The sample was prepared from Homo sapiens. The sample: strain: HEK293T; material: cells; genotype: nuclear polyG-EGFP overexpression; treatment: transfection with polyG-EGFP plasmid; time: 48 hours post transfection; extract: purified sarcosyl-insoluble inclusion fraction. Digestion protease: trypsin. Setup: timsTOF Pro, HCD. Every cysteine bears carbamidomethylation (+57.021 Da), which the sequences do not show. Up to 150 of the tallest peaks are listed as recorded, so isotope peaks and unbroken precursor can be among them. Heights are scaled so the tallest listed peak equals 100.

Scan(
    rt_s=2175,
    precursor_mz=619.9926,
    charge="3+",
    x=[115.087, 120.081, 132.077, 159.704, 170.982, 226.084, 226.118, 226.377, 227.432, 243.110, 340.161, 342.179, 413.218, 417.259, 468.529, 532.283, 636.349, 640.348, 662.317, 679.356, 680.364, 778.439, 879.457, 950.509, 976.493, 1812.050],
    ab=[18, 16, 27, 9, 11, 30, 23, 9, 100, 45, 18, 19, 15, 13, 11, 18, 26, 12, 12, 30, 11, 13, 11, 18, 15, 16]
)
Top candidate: NQVALNPQNTVFDAK(carb)R
Confidence: highly likely, 90%
Mods: carbamylation on K15
Chemical formula: C79H128N26O26
Calculated monoisotopic mass: 1856.9493 Da
Mass error: +3.6 ppm
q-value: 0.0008
Taxon: Homo sapiens
Ion assignments:
y3 417.26
y4 532.28
y5 679.36
y6 778.44
y7 879.46
b2 243.11
b3 342.18
b4 413.22
b6 640.35
y5-17 662.32
y8-17 976.49
b2-17 226.08
internal PQ 226.12
internal NPQ 340.16
immonium F 120.08
y5 M+1 680.36